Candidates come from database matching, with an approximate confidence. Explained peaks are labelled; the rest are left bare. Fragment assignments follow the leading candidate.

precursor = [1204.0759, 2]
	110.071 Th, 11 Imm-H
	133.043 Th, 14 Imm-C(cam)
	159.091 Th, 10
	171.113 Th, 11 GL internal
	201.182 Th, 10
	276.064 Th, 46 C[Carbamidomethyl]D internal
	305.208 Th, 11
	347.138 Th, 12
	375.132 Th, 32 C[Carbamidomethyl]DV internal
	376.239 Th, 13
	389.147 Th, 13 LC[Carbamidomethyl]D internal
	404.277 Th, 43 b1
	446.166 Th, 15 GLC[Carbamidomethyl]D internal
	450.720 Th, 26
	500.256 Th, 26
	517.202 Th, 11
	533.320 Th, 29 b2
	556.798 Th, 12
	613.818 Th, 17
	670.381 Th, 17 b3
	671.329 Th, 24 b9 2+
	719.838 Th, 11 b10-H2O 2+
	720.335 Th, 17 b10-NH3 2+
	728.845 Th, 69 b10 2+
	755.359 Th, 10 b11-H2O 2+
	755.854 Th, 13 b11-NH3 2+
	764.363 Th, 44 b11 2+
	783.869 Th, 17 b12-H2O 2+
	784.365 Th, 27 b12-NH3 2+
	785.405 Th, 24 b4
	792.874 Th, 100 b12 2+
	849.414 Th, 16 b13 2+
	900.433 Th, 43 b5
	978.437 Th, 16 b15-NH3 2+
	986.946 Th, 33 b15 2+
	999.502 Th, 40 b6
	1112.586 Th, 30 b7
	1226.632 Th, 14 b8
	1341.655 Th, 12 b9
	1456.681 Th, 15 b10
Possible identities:
1. [iTRAQ8plex]-VEHDDVLNDDAGLC[Carbamidomethyl]DVVAF (confidence 99%)
Calculated mass: 2406.1316 Da; Error: +2.3 ppm; Share of listed intensity explained: 84%; Backbone bonds with an ion: 14 of 18; From protein: Vitelline membrane outer layer 1-like protein (C7M84_023579, A0A423U3F1); Taxon: Penaeus vannamei; Neutral mass: 2406.137 Da; Order taken from the database: C14-D15, V16-F19

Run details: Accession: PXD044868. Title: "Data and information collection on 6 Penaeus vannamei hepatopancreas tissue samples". The sample derives from Penaeus vannamei. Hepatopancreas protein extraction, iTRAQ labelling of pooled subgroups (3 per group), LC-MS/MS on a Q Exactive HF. Sample details: material: hepatopancreas; treatment: white spot syndrome virus infection; time: 12 h post infection. The digesting enzyme was trypsin. Note that the instrument was Q Exactive HF.